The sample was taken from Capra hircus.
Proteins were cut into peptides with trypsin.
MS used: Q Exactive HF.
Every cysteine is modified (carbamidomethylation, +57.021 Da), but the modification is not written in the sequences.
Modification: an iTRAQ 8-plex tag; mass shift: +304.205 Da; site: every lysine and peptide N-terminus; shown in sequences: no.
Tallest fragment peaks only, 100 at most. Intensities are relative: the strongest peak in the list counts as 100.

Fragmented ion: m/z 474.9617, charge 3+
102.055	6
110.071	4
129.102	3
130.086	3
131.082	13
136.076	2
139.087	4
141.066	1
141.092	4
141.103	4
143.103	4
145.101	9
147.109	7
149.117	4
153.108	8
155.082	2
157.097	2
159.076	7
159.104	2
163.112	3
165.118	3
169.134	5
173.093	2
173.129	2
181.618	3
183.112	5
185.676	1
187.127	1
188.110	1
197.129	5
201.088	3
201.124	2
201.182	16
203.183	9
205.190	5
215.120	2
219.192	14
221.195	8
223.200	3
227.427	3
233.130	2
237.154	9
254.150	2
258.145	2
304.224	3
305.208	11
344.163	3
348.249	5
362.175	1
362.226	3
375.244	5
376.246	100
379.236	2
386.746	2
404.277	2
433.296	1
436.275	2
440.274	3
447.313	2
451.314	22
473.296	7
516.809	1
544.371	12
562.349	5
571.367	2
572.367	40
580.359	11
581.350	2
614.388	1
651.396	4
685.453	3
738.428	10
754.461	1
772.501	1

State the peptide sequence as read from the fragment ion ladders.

Converting the precursor at m/z 474.9617 (3+) to neutral mass gives 1421.863 Da.

y series read C-terminus first; origin at water plus a proton (19.018):
y1 451.314: +432.296 = K(+304.21)
y2 580.359: +129.045 = E
y3 651.396: +71.037 = A
y4 738.428: +87.032 = S
Delta mass, final y ion to intact peptide (MH+): 684.44 = an unresolved gap

b ladder as read from the N-terminus, with a proton (1.007) as the base:
b1 376.246: +375.239 = A with the terminal +304.21
b2 473.296: +97.050 = P
b3 572.367: +99.071 = V
b4 685.453: +113.086 = L/I

Matched to APVISAEK, 1421.870 Da calc. The ladders do not distinguish L from I.

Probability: 99%
Labelled peaks: 102.055 = imm. E; 131.082 = SA-CO internal; 141.066 = SA-H2O internal; 159.076 = SA internal; 169.134 = PV-CO internal; 173.093 = AE-CO internal; 173.129 = IS-CO internal; 183.112 = IS-H2O internal; 197.129 = PV internal; 201.088 = AE internal; 201.124 = IS internal; 348.249 = a1; 376.246 = b1; 451.314 = y1; 473.296 = b2; 544.371 = a3; 562.349 = y2-H2O; 572.367 = b3; 580.359 = y2; 651.396 = y3; 685.453 = b4; 738.428 = y4